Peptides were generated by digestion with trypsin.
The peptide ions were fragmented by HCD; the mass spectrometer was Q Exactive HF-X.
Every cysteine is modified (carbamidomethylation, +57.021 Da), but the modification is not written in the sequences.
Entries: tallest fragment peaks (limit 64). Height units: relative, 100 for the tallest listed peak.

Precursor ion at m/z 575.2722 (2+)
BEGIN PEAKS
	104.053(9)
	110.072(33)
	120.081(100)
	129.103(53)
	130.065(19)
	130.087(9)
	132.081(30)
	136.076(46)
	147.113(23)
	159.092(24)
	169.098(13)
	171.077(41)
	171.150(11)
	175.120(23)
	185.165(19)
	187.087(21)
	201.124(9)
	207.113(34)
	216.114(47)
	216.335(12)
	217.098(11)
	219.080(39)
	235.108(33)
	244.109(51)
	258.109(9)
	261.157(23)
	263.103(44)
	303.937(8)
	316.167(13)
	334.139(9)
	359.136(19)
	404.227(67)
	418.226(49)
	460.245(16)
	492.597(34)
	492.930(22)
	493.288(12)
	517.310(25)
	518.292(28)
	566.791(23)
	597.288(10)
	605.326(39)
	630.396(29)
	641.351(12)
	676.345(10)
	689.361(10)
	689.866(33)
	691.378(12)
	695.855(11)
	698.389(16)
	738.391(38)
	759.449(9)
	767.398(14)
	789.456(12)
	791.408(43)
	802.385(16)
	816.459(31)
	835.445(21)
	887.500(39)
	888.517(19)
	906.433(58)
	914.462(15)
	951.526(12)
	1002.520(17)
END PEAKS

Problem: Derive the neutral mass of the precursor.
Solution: 1148.530 Da, where the mass equals 2 times (m/z − 1.00728).

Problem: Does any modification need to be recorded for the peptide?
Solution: No.

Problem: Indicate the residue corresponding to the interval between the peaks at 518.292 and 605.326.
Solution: Observed 87.034, residue mass 87.032, matched to serine (S).

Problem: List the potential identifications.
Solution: GWDWSSGINK
P(correct): 99%

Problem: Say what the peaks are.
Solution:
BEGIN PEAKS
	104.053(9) none
	110.072(33) none
	120.081(100) none
	129.103(53) y1-H2O
	130.065(19) none
	130.087(9) y1-NH3
	132.081(30) none
	136.076(46) none
	147.113(23) y1
	159.092(24) W immonium
	169.098(13) none
	171.077(41) none
	171.150(11) none
	175.120(23) none
	185.165(19) none
	187.087(21) none
	201.124(9) none
	207.113(34) none
	216.114(47) a2
	216.335(12) none
	217.098(11) none
	219.080(39) none
	235.108(33) none
	244.109(51) b2
	258.109(9) none
	261.157(23) y2
	263.103(44) none
	303.937(8) none
	316.167(13) none
	334.139(9) none
	359.136(19) b3
	404.227(67) none
	418.226(49) none
	460.245(16) none
	492.597(34) none
	492.930(22) none
	493.288(12) none
	517.310(25) none
	518.292(28) y5
	566.791(23) none
	597.288(10) none
	605.326(39) y6
	630.396(29) none
	641.351(12) none
	676.345(10) none
	689.361(10) none
	689.866(33) none
	691.378(12) none
	695.855(11) none
	698.389(16) none
	738.391(38) none
	759.449(9) none
	767.398(14) none
	789.456(12) none
	791.408(43) y7
	802.385(16) none
	816.459(31) none
	835.445(21) none
	887.500(39) none
	888.517(19) none
	906.433(58) y8
	914.462(15) none
	951.526(12) none
	1002.520(17) none
END PEAKS
Apparently also in the isolation window: FDAGELITQR (2+), giving 175.120 y1 | 263.103 b2 | 334.139 b3 | 404.227 y3 | 517.310 y4 | 630.396 y5 | 816.459 y7 | 887.500 y8 | 1002.520 y9